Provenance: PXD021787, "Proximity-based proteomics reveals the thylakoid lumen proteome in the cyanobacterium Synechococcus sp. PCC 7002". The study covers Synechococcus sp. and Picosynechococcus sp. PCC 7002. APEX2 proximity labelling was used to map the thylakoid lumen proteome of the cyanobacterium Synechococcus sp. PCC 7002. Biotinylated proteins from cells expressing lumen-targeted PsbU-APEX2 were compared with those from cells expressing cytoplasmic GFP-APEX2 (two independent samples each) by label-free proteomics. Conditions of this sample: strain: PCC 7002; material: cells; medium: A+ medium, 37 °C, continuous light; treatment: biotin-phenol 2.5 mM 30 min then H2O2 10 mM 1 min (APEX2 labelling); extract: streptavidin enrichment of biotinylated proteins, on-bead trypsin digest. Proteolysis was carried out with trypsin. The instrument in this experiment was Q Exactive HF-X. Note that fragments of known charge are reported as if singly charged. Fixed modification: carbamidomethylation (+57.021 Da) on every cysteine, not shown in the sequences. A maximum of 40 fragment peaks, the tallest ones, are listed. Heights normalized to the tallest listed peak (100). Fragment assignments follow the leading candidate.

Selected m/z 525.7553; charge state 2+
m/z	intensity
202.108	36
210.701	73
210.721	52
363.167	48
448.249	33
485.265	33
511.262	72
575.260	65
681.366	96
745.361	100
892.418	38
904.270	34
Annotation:
- 575.260: y5
- 745.361: y7
- 892.418: y8
- 363.167: b4
- 511.262: y5-CH4SO
- 681.366: y7-CH4SO
ID: TGFGIGHSM[Oxidation]K, probability 85%
Modifications: oxidation on M9; Calculated mass: 1049.4964 Da; Precursor error: -0.4 ppm; Intensity explained: 62%; Backbone bonds with an ion: 4 of 9; Observed mass: 1049.496 Da